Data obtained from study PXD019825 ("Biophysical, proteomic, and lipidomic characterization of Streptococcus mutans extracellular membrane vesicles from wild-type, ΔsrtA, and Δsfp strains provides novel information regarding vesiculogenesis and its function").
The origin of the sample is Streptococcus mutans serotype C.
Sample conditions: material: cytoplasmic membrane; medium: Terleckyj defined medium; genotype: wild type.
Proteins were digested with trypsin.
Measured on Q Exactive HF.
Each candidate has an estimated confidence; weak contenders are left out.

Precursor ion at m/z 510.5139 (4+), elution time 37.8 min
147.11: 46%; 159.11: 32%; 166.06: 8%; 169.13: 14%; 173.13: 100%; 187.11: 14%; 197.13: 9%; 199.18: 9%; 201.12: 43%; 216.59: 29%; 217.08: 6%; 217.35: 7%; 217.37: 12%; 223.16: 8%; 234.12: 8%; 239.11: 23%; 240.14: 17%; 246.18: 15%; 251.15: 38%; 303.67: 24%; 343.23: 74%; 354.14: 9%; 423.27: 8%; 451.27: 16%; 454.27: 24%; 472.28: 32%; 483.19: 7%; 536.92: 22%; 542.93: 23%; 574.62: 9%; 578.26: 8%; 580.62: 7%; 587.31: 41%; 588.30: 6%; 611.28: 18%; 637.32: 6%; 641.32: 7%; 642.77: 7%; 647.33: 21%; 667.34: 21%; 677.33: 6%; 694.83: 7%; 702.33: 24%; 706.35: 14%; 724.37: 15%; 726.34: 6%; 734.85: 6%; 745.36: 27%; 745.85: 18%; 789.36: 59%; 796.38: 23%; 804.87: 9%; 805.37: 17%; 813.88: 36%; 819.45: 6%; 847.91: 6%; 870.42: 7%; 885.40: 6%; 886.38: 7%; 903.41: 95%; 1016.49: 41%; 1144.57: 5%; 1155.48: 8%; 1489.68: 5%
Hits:
1. VSIIHTDEKINSDDEPVK [almost certain]
Modifications: none
Elemental formula: C87H143N23O33
Calculated monoisotopic mass: 2038.0219 Da
Explained intensity: 74%
Bonds covered: 17 of 17
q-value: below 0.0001
Source protein: Phosphate acyltransferase (plsX, Q8DWL9)
Location: 53-70
Taxon: Streptococcus mutans
Peaks accounted for: 147.11 (y1), 159.11 (a2), 169.13 (int PV-28), 173.13 (int SI-28), 187.11 (b2), 197.13 (int PV), 201.12 (int SI), 217.08 (int TD), 223.16 (int IH-28), 239.11 (int HT), 246.18 (y2), 251.15 (int IH), 343.23 (y3), 354.14 (int HTD), 451.27 (int SIIH), 454.27 (y4-18), 472.28 (y4), 542.93 (y14(3+)), 580.62 (y15(3+)), 587.31 (y5), 637.32 (y11(2+)), 647.33 (y17(3+)), 694.83 (y12(2+)), 702.33 (y6), 745.36 (y13(2+)), 789.36 (y7), 804.87 (y14-18(2+)), 805.37 (y14-17(2+)), 813.88 (y14(2+)), 870.42 (y15(2+)), 885.40 (y8-18), 886.38 (y8-17), 903.41 (y8), 1016.49 (y9), 1144.57 (y10), 1489.68 (y13)